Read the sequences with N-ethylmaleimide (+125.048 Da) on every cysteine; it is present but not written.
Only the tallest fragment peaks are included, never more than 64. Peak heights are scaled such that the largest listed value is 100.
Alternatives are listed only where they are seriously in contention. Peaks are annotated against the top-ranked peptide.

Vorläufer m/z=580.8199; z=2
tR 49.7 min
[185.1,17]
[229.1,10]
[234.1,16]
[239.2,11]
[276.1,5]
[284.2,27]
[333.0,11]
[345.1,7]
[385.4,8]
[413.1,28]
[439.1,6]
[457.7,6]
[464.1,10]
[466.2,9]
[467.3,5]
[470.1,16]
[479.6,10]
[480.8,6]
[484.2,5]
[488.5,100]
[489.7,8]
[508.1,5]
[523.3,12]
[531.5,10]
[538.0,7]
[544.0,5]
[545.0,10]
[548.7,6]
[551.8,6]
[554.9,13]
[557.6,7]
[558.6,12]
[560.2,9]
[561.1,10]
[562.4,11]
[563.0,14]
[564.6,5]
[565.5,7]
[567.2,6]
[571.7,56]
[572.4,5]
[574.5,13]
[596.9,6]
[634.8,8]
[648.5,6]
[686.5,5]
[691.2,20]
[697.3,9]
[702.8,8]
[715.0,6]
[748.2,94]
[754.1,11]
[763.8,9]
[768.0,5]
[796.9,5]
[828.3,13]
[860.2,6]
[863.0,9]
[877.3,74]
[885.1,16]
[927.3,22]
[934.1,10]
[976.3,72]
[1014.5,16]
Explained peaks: 234.1 = y2 +SK, 333.0 = y3 +V, 464.1 = y4 +M, 691.2 = y6 +IN, 748.2 = y7 +G, 877.3 = y8 +E, 439.1 = y8^2, 976.3 = y9 +V, 488.5 = y9^2, 185.1 = b2 +AI, 284.2 = b3 +V, 413.1 = b4 +E, 470.1 = b5 +G, 697.3 = b7 +IN, 828.3 = b8 +M, 927.3 = b9 +V, 1014.5 = b10 +S, 560.2 = y5-H2O, 561.1 = y5-NH3, 860.2 = y8-NH3, 571.7 = parent-H2O^2
Suggested sequence: AIVEGINMVSK
Conf.: toss-up, 50%
Runners-up: ALVEGINMVSK, toss-up, 50%
Neutral mass: 1159.625 Da

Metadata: Peptides were generated by digestion with trypsin. MS/MS on Orbitrap Fusion Lumos, fragmentation by CID. MS2 resolution: low (0.5 m/z tolerance).